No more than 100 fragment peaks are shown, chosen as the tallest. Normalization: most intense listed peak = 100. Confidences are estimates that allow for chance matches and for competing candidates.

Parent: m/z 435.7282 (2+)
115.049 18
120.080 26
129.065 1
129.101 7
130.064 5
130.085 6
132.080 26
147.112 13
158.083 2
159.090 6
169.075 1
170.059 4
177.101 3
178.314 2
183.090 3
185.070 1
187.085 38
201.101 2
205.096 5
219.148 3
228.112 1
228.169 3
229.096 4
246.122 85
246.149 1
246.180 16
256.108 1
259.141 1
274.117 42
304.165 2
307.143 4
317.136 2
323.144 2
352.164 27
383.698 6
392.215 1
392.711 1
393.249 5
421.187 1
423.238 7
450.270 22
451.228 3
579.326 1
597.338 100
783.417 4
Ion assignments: 147.112 = y1 | 246.180 = y2 | 393.249 = y3 | 450.270 = y4 | 597.338 = y5 | 783.417 = y6 | 392.215 = y6++ | 274.117 = b2 | 421.187 = b3 | 129.101 = y1-H2O | 130.085 = y1-NH3 | 228.169 = y2-H2O | 383.698 = y6-NH3++ | 256.108 = b2-H2O | 246.122 = a2 | 177.101 = FG-CO internal | 205.096 = FG internal | 304.165 = GFV internal | 352.164 = FGF internal | 120.080 = imm F | 159.090 = imm W
Peptide: SWFGFVK (0.99)
PTMs: none
Elemental formula: C45H59N9O9
Calculated mass: 869.4436 Da
Intensity explained: 74%
Neutral mass: 869.442 Da

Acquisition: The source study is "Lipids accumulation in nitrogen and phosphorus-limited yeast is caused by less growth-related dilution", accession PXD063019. Organisms in this study: Yarrowia lipolytica and Rhodotorula toruloides. Sample details: strain: IFO0880; material: cells; method: label-free data-dependent acquisition, Orbitrap Fusion Lumos. Protein digestion was performed with trypsin. Fragmentation used: HCD.